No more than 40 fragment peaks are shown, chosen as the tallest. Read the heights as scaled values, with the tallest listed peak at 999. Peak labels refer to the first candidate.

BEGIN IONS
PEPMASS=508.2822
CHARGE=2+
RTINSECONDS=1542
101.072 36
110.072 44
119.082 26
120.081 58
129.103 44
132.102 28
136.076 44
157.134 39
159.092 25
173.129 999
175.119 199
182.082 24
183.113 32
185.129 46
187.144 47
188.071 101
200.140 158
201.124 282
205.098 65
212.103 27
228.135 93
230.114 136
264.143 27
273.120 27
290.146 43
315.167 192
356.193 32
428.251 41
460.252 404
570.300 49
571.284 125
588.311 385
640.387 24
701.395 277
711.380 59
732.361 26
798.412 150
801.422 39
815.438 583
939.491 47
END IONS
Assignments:
101.07: Q immonium
173.13: a_2+
175.12: y_1+
183.11: b_2-H2O+
200.14: int(LN-CO)
201.12: b_2+
228.14: int(LN)
273.12: y_2-NH3+
290.15: y_2+
315.17: b_3+
356.19: int(NLQ)
428.25: b_4+
460.25: y_4+
570.30: y_5-H2O+
571.28: y_5-NH3+
588.31: y_5+
701.40: y_6+
798.41: y_7-NH3+
815.44: y_7+
Peptide candidates:
- SLNLQGLDR - high
Mods: none
Chemical formula: C42H74N14O15
Share of listed intensity explained: 81%
Bonds covered: 6 of 8
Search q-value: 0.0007

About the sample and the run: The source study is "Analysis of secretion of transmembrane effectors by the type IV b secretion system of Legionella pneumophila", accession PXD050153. This sample is of Legionella pneumophila origin. Enzyme: trypsin. Note that the data were acquired on Q Exactive with HCD fragmentation.